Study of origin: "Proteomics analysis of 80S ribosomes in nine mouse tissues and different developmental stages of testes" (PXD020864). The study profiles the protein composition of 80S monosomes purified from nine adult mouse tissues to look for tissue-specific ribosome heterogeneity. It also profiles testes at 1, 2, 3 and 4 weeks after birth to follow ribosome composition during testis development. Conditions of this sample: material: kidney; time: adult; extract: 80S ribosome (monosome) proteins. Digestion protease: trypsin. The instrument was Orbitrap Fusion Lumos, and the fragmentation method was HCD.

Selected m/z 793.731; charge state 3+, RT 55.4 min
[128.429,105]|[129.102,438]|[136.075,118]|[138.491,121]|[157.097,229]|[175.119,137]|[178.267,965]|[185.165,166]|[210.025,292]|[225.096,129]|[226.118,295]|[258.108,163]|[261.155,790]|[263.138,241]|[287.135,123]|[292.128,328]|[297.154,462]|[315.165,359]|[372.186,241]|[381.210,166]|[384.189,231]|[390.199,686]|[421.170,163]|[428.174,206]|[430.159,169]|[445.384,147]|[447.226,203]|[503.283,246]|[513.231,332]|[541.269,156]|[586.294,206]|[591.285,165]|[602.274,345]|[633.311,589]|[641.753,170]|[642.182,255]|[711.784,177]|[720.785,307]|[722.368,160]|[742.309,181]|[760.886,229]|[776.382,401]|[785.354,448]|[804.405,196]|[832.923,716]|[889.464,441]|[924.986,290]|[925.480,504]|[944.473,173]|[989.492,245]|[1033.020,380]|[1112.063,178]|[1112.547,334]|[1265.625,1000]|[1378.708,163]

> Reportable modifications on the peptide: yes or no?
Yes, it carries carbamylation on the N-terminus.

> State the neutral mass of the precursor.
Neutral mass = 3 × (m/z − 1.00728) = 2378.171 Da.

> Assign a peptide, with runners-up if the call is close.
[Carbamyl]-LSASEALGSAALPSHSSAISQHSK
Certainty: strong, 90%

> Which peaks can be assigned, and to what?
129.102 (a1), 157.097 (b1), 225.096 (internal-SH), 226.118 (b2-H2O), 287.135 (internal-GSAA), 297.154 (b3-H2O), 315.165 (b3), 384.189 (b4-H2O), 513.231 (b5-H2O), 541.269 (y10^2+), 586.294 (y5), 602.274 (b6), 633.311 (y12^2+), 760.886 (y15^2+), 804.405 (y16^2+), 832.923 (y17^2+), 889.464 (y18^2+), 924.986 (y19^2+), 925.480 (y19^2+ isotope), 944.473 (y9), 989.492 (y20^2+), 1033.020 (y21^2+), 1112.063 (y23^2+), 1265.625 (y12), 1378.708 (y13)

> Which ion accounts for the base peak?
The ion y12 accounts for m/z 1265.625: the last 12 residues (PSHSSAISQHSK), charge 1+.